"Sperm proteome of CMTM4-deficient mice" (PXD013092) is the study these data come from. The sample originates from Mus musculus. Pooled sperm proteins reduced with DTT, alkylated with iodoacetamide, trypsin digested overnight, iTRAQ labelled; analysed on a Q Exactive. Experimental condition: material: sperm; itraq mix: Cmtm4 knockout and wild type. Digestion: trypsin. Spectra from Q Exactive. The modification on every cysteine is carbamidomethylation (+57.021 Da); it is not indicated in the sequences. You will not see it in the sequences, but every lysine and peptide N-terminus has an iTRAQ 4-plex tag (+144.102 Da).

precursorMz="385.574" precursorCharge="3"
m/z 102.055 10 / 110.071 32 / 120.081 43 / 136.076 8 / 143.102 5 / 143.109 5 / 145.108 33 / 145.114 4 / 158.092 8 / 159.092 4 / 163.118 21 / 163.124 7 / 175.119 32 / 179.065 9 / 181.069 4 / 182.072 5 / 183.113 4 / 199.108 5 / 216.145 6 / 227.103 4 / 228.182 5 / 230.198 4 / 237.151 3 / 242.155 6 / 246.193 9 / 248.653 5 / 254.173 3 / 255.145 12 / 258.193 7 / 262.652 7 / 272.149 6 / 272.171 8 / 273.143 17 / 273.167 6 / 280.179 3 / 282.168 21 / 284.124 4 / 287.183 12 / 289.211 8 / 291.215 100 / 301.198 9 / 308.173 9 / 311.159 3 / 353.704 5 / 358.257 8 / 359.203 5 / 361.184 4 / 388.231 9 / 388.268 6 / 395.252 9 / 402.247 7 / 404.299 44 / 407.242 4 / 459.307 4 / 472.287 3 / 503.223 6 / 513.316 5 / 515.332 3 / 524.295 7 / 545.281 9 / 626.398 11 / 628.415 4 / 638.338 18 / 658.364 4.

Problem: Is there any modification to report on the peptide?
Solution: No, there is none to report.

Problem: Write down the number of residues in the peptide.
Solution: 7 residues long.

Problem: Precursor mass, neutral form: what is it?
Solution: The m/z less the proton mass (1.00728), all multiplied by 3, is 1153.700 Da.

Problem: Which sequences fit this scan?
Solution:
1) HLENLLK | secure, 98%

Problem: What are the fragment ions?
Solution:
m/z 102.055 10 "immonium E" / 110.071 32 "immonium H" / 120.081 43 "?" / 136.076 8 "?" / 143.102 5 "?" / 143.109 5 "?" / 145.108 33 "cleaved tag" / 145.114 4 "?" / 158.092 8 "?" / 159.092 4 "?" / 163.118 21 "?" / 163.124 7 "?" / 175.119 32 "?" / 179.065 9 "?" / 181.069 4 "?" / 182.072 5 "?" / 183.113 4 "?" / 199.108 5 "?" / 216.145 6 "?" / 227.103 4 "?" / 228.182 5 "?" / 230.198 4 "?" / 237.151 3 "?" / 242.155 6 "?" / 246.193 9 "?" / 248.653 5 "?" / 254.173 3 "a1" / 255.145 12 "?" / 258.193 7 "?" / 262.652 7 "b3++" / 272.149 6 "?" / 272.171 8 "?" / 273.143 17 "?" / 273.167 6 "?" / 280.179 3 "?" / 282.168 21 "b1" / 284.124 4 "?" / 287.183 12 "?" / 289.211 8 "?" / 291.215 100 "y1" / 301.198 9 "?" / 308.173 9 "?" / 311.159 3 "b4-NH3++" / 353.704 5 "?" / 358.257 8 "?" / 359.203 5 "?" / 361.184 4 "?" / 388.231 9 "?" / 388.268 6 "?" / 395.252 9 "b2" / 402.247 7 "?" / 404.299 44 "y2" / 407.242 4 "?" / 459.307 4 "?" / 472.287 3 "?" / 503.223 6 "?" / 513.316 5 "?" / 515.332 3 "?" / 524.295 7 "b3" / 545.281 9 "?" / 626.398 11 "?" / 628.415 4 "?" / 638.338 18 "b4" / 658.364 4 "?".

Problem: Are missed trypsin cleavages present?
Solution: No site was missed.

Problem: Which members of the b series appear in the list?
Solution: b1, b2, b3 and b4.

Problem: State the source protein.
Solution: Dynein regulatory complex subunit 5 (Tcte1, A6H639), residues 157 to 163.

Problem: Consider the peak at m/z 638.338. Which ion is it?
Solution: The peak at m/z 638.338 is the ion b4, which here means the first 4 residues (HLEN), charge 1+.